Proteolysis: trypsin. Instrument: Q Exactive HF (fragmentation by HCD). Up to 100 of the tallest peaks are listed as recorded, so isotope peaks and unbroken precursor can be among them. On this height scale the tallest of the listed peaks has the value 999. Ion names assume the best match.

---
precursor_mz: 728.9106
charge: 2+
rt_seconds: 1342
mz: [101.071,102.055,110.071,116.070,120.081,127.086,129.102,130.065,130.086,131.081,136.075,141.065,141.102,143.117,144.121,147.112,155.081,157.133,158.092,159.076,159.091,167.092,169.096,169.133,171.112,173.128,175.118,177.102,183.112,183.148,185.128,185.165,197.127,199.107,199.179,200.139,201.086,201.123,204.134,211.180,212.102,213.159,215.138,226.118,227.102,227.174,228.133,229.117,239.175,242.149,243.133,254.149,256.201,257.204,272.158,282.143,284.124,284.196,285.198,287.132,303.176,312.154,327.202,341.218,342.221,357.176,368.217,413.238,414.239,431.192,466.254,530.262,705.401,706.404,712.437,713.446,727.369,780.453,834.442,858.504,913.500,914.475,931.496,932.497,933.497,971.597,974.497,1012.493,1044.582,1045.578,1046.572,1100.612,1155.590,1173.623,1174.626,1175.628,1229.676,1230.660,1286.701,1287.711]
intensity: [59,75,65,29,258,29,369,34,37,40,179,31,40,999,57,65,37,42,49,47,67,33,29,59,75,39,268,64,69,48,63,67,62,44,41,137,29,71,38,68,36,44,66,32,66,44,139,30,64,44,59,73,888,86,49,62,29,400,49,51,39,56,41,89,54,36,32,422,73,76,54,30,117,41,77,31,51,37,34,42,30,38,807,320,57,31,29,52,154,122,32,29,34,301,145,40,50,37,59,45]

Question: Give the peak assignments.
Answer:
175.118 y1 +R
303.176 y2 +Q
705.401 y6
834.442 y7 +E
931.496 y8 +P
466.254 y8++
1044.582 y9 +L
1173.623 y10 +E
1286.701 y11 +L
171.112 b1 +[Carbamidomethyl]-L
284.196 b2 +L
413.238 b3 +E
158.092 y1-NH3
914.475 y8-NH3
143.117 a1
256.201 a2
199.107 int(PE-CO)
200.139 int(VQ-CO)
215.138 int(LE-CO)
227.102 int(PE)
228.133 int(VQ)
243.133 int(LE)
284.124 int(PEG)
327.202 int(VVQ)
431.192 int(PEGF)
530.262 int(PEGFV)
101.071 imm. Q
102.055 imm. E
120.081 imm. F
144.121 a1 M+1
257.204 a2 M+1
285.198 b2 M+1
414.239 b3 M+1
706.404 y6 M+1
932.497 y8 M+1
933.497 y8 M+2
1045.578 y9 M+1
1046.572 y9 M+2
1174.626 y10 M+1
1175.628 y10 M+2
1287.711 y11 M+1

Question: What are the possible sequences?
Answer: [Carbamidomethyl]-LLELPEGFVVQR
Confidence: 0.85
Alternative assignments: none of these [0.15]

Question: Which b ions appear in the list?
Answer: b1, b2 and b3.